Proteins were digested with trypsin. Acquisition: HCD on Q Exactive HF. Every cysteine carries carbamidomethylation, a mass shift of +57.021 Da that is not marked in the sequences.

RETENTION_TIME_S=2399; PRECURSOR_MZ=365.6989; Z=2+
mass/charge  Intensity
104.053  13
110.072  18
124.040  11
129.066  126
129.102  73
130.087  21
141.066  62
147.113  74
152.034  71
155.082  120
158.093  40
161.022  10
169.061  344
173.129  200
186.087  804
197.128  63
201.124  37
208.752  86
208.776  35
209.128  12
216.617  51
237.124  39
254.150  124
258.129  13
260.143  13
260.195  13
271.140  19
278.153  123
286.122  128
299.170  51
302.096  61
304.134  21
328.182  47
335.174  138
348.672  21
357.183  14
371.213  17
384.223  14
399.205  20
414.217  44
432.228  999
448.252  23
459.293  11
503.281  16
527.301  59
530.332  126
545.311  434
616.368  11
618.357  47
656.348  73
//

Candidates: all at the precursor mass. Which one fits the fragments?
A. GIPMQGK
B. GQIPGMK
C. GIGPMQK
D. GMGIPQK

Final answer: B, GQIPGMK.

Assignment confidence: very strong
Interpreted peaks: Imm-M (104.05); y1-18 (129.10); y1-17 (130.09); y1 (147.11); int. PG (155.08); a2 (158.09); b2-17 (169.06); b2 (186.09); y4^2 (216.62); y2-18 (260.14); y2 (278.15); int. PGM (286.12); b3 (299.17); y3 (335.17); prec-17^2 (357.18); int. IPGM (399.21); y4-18 (414.22); y4 (432.23); y5 (545.31); y6-17 (656.35)